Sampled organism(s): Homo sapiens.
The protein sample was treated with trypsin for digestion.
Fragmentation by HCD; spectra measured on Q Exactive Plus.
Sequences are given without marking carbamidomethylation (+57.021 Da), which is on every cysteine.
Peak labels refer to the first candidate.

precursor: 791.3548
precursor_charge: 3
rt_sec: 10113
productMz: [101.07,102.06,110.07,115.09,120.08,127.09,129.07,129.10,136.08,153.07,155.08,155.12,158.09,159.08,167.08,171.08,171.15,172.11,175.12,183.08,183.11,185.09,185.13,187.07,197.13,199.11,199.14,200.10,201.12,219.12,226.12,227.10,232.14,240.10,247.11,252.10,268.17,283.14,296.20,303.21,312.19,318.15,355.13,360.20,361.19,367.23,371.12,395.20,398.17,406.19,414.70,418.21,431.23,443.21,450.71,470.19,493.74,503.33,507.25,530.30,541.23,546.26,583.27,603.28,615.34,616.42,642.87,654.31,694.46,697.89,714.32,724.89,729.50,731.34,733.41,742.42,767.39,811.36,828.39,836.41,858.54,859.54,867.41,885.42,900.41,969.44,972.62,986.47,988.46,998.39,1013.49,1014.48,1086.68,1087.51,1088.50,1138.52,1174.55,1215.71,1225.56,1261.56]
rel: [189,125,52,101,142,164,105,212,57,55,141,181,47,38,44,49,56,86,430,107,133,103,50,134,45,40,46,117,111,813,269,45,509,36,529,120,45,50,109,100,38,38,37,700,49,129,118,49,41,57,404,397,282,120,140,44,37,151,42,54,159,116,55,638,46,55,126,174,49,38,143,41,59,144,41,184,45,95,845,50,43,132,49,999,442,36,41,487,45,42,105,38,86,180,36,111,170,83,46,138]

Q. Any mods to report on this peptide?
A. Yes, it bears oxidation on M1 and phosphorylation on S6.

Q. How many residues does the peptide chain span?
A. Residue count: 23.

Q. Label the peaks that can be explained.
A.
y1 +R: 175.12
y2 +G: 232.14
y4 +GE: 418.21
y5 +Q: 546.26
y6 +G: 603.28
y7 +Q: 731.34
y8 +P: 828.39
y8++: 414.70
y9 +G: 885.42
y9++: 443.21
y10 +T: 986.47
y10++: 493.74
y11 +T: 1087.51
y12 +S: 1174.55
b2 +M[Oxidation]V: 247.11
b3 +L: 360.20
b4 +A: 431.23
b5 +V: 530.30
b9: 998.39
y1-NH3: 158.09
y7-NH3: 714.32
y8-NH3: 811.36
y8-NH3++: 406.19
y9-H2O: 867.41
y10-NH3: 969.44
y21-H3PO4++: 1014.48
b2-CH4SO: 183.11
b3-CH4SO: 296.20
b4-CH4SO: 367.23
b9-H3PO4: 900.41
a2: 219.12
int(GP-CO): 127.09
int(GP): 155.08
int(TG): 159.08
int(LA): 185.13
int(GE): 187.07
int(LS): 201.12
int(PQ): 226.12
int(GPQ): 283.14
immonium Q: 101.07
immonium E: 102.06

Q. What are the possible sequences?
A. M[Oxidation]VLAVS[Phospho]DGELSSTTGPQGQGEGR (0.99)

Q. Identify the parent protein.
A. Regulator of G-protein signaling 14 (RGS14, O43566), residues 15 to 37.

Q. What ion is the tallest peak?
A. The identity of the m/z 885.42 peak is y9: the last 9 residues (GPQGQGEGR), charge 1+.